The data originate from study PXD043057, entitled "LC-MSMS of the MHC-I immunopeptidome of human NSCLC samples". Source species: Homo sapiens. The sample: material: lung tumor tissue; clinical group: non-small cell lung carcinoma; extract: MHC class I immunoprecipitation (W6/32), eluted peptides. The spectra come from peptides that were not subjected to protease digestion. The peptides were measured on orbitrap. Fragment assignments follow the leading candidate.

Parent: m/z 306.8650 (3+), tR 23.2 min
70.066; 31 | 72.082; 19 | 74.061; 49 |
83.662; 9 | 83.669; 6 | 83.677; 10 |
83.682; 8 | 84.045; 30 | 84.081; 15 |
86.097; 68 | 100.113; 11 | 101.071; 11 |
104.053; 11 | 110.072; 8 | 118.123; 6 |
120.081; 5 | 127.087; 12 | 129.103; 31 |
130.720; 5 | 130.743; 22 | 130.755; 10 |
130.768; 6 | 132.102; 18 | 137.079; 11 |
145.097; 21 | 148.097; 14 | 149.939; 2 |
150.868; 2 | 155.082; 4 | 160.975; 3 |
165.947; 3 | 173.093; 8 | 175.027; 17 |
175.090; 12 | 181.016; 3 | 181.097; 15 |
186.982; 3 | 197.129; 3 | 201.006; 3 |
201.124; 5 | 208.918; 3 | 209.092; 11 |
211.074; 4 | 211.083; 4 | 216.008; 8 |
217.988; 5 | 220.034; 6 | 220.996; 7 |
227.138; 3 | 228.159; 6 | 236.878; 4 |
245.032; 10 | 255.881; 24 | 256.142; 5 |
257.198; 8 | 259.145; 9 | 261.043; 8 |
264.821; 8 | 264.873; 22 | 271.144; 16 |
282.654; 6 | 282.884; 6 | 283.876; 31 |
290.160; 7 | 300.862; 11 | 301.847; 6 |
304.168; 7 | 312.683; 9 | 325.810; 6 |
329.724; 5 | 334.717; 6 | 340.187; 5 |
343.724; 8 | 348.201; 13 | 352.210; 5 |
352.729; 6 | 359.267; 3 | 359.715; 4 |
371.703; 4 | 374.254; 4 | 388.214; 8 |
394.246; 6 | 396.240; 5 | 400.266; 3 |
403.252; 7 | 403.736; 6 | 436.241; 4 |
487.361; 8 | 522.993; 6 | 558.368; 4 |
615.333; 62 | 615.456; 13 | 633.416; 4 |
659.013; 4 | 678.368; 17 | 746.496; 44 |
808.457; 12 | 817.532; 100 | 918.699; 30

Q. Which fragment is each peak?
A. 72.082 imm(V), 74.061 a1, 84.081 imm(K-NH3), 86.097 imm(L/I), 104.053 imm(M), 132.102 y1, 145.097 a2, 155.082 b2-H2O, 173.093 b2, 300.862 parent-H2O(3+), 359.267 y3, 394.246 b7(2+), 487.361 y4, 615.456 y5, 746.496 y6, 817.532 y7

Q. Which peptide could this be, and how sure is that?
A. TAMKKKVL
Chance of being right: 0.99
Competing matches: nothing close

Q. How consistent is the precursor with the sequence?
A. Calc. m/z 306.8650, error 0.0 ppm.